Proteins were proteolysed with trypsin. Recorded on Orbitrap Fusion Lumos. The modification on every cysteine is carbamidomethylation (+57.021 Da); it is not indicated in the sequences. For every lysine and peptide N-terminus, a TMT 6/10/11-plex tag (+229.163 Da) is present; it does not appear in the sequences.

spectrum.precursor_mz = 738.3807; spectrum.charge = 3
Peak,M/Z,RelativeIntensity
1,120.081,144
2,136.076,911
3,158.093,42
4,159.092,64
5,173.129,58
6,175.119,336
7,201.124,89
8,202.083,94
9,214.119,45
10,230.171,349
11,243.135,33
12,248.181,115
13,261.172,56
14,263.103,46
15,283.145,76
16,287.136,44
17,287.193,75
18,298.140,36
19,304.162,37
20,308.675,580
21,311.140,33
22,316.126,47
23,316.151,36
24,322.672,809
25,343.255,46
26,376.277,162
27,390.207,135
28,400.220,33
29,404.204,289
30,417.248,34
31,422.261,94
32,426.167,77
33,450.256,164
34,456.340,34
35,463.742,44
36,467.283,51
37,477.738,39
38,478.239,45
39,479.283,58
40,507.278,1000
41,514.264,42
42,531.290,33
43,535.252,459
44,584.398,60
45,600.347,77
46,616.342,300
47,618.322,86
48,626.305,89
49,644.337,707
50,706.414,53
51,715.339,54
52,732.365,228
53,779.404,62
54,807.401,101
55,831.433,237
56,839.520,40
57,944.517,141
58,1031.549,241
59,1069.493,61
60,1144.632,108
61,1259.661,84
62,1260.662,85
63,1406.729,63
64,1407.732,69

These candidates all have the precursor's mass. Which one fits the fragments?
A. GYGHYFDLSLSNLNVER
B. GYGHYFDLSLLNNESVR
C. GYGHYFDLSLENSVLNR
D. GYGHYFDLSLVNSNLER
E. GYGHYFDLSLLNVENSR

Option D: GYGHYFDLSLVNSNLER.

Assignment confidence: 99%
Matched peaks: 120.081 = immonium F, 136.076 = immonium Y, 158.093 = y1-NH3+, 173.129 = internal LS-CO, 175.119 = y1+, 201.124 = internal LS, 202.083 = internal NS, 214.119 = internal VN, 230.171 = intact tag, 243.135 = internal LE, 263.103 = internal FD, 283.145 = internal YF-CO, 287.136 = y2-NH3+, 287.193 = b1+, 298.140 = internal DLS-H2O, 304.162 = y2+, 311.140 = internal YF, 316.126 = internal NSN, 316.151 = internal DLS, 322.672 = b4++, 400.220 = y3-NH3+, 404.204 = b5++, 417.248 = y3+, 422.261 = a2+, 426.167 = internal YFD, 450.256 = b2+, 477.738 = b6++, 478.239 = b6++ isotope, 479.283 = a3+, 507.278 = b3+, 514.264 = y4-NH3+, 531.290 = y4+, 535.252 = b7++, 616.342 = a4+, 618.322 = y5+, 626.305 = b9-H2O++, 644.337 = b4+, 715.339 = y6-NH3+, 732.365 = y6+, 779.404 = a5+, 807.401 = b5+, 831.433 = y7+, 944.517 = y8+, 1031.549 = y9+, 1069.493 = b7+, 1144.632 = y10+, 1259.661 = y11+, 1260.662 = y11+ isotope, 1406.729 = y12+, 1407.732 = y12+ isotope